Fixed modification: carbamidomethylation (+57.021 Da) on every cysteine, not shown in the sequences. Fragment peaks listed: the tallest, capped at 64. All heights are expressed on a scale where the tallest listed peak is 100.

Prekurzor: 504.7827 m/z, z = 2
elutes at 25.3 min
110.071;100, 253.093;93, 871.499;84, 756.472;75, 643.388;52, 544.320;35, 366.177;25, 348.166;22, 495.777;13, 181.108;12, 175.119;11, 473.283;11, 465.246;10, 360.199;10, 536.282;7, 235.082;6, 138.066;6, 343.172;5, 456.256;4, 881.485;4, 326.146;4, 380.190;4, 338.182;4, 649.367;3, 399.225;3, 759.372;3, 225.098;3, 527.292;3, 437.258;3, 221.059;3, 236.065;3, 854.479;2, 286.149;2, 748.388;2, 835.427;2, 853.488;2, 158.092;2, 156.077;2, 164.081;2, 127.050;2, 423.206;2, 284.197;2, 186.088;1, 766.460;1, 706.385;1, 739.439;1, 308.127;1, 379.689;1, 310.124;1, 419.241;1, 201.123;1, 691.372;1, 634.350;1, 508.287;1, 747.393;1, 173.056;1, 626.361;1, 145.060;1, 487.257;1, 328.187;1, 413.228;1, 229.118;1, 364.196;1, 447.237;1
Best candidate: HDIVALGQR - almost certain
Mods: none
Chemical formula: C43H73N15O13
Theoretical neutral mass: 1007.5512 Da
Share of listed intensity explained: 90%
Precursor neutral mass: 1007.551 Da
Residues whose order the peaks leave open: none
What each peak is: 110.07 [immonium H], 253.09 [b(2)], 871.50 [y(8)], 756.47 [y(7)], 643.39 [y(6)], 544.32 [y(5)], 366.18 [b(3)], 348.17 [b(3)-18], 495.78 [precursor-18^2], 175.12 [y(1)], 473.28 [y(4)], 465.25 [b(4)], 360.20 [y(3)], 536.28 [b(5)], 235.08 [b(2)-18], 343.17 [y(3)-17], 456.26 [y(4)-17], 338.18 [a(3)], 649.37 [b(6)], 399.23 [int. DIVA], 225.10 [a(2)], 527.29 [y(5)-17], 854.48 [y(8)-17], 286.15 [y(2)-17], 853.49 [y(8)-18], 158.09 [y(1)-17], 284.20 [int. IVA], 186.09 [int. GQ], 706.39 [b(7)], 739.44 [y(7)-17], 201.12 [int. DI-28], 508.29 [a(5)], 626.36 [y(6)-17], 328.19 [int. DIV], 229.12 [int. DI], 447.24 [b(4)-18]

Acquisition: Recorded for this sample: run type: standard. Method used for fragmentation: HCD. Sample: chemically synthesised peptides.